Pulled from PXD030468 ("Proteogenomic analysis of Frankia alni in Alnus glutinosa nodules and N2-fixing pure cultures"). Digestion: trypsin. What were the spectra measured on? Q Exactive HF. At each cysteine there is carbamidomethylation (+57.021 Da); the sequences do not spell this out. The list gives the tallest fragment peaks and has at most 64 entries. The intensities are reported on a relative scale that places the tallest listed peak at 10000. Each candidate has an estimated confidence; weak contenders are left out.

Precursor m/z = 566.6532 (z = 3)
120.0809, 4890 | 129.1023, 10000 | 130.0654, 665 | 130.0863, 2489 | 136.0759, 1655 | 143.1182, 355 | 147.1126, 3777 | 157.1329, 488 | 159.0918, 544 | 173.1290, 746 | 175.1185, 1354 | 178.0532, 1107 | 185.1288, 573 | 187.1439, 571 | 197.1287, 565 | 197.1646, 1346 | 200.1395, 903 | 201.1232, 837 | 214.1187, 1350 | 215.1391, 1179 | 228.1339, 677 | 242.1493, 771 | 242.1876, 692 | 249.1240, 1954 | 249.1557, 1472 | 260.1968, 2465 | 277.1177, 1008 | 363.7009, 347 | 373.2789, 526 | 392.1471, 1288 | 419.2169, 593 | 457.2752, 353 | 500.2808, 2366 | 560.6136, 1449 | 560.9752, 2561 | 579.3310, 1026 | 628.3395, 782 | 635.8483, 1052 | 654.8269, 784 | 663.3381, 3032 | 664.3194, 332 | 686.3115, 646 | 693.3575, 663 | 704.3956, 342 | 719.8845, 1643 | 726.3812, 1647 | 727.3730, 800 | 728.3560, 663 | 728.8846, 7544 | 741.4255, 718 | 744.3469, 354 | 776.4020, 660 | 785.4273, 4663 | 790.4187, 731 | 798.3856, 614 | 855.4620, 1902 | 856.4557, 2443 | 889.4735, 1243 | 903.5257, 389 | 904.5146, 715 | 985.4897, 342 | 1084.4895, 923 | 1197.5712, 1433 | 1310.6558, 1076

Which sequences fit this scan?
KIADELDRTPGEILK
Confidence: 99%
Close rivals: n/a

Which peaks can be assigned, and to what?
y1-18	129.1023
y1-17	130.0863
y1	147.1126
y3(2+)	187.1439
b2	242.1876
y2	260.1968
y3	373.2789
y8(2+)	457.2752
prec-17(3+)	560.9752
y11(2+)	635.8483
b12-17(2+)	654.8269
b12(2+)	663.3381
y12(2+)	693.3575
b13(2+)	719.8845
y13(2+)	728.8846
y14(2+)	785.4273

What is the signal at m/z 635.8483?
The peak at m/z 635.8483 comes from y11(2+), that is, the last 11 residues (ELDRTPGEILK), charge 2+.

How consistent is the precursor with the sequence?
Theoretical m/z = 566.6526, thus error = +1.1 ppm.

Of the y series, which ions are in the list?
y1, y2, y3, y8, y11, y12, y13 and y14.

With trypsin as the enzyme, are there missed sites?
n = 2; after K1 and R8.